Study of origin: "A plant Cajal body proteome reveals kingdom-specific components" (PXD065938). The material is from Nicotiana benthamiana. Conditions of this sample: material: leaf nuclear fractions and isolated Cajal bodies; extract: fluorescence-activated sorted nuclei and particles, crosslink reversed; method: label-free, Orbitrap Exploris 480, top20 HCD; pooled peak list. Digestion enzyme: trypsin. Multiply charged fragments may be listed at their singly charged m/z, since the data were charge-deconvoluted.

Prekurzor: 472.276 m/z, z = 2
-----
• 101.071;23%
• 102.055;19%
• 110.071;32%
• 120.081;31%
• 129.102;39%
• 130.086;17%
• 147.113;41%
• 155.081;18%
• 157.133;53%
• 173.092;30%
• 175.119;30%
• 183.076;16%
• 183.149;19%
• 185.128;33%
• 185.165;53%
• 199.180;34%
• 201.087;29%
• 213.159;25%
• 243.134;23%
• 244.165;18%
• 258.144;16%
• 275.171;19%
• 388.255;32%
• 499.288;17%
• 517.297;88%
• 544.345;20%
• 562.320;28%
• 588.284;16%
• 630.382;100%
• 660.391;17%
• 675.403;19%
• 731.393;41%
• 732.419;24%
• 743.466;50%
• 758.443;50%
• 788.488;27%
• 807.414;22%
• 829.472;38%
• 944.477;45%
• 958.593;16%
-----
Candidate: EALLELQK [high]
Modifications: none; Cleavages seen: 6 of 7; Measured neutral mass: 942.537 Da; Residues the ladder does not order: E1-A2
Matched peaks: 101.07 imm Q; 102.06 a1; 129.10 y1-H2O; 130.09 y1-NH3; 147.11 y1; 173.09 a2; 183.08 b2-H2O; 201.09 b2; 258.14 y2-NH3; 275.17 y2; 388.26 y3; 499.29 y4-H2O; 517.30 y4; 630.38 y5; 743.47 y6